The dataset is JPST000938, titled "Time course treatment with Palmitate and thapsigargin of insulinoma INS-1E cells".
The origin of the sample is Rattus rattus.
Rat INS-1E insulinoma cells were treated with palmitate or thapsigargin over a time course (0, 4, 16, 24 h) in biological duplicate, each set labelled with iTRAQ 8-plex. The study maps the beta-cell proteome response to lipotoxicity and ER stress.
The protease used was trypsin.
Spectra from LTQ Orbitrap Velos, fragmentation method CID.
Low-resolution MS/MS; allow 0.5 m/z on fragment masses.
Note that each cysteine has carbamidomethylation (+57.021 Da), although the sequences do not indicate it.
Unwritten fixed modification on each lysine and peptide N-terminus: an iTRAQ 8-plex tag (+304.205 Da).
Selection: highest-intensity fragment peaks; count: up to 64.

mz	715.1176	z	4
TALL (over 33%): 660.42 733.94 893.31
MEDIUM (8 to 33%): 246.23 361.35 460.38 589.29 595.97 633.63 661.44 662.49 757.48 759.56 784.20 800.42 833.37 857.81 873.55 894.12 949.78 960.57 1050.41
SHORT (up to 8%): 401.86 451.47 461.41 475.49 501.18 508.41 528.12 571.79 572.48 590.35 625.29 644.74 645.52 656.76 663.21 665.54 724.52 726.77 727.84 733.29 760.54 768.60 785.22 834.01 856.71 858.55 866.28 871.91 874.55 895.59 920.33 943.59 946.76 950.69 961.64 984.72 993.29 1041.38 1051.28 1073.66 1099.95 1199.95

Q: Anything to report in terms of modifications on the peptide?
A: None.

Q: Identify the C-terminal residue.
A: That is arginine (R).

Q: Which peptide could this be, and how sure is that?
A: AAFAHFPELYDFALSNVAEVDAR
Estimated confidence: almost certain

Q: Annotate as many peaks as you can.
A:
y(2) 246.23
y(3) 361.35
b(5)²⁺ 401.86
y(4) 460.38
y(4) M+1 461.41
b(6)²⁺ 475.49
y(5) 589.29
y(5) M+1 590.35
y(6) 660.42
y(6) M+1 661.44
b(4) 665.54
y(7) 759.56
y(7) M+1 760.54
b(11)²⁺ 784.20
b(12)²⁺ 857.81
y(8) 873.55
y(8) M+1 874.55
b(13)²⁺ 893.31
y(9)-NH3 943.59
b(14)²⁺ 949.78
y(9) 960.57
y(9) M+1 961.64
b(15)²⁺ 993.29
b(16)²⁺ 1050.41
y(10) 1073.66

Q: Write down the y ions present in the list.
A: y2, y3, y4, y5, y6, y7, y8, y9 and y10.

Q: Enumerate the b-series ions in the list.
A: b4, b5, b6, b11, b12, b13, b14, b15 and b16.

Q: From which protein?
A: RNA helicase aquarius (Aqr, A6HP79, Rattus norvegicus), residues 340 to 362.

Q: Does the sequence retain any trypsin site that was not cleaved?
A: Zero.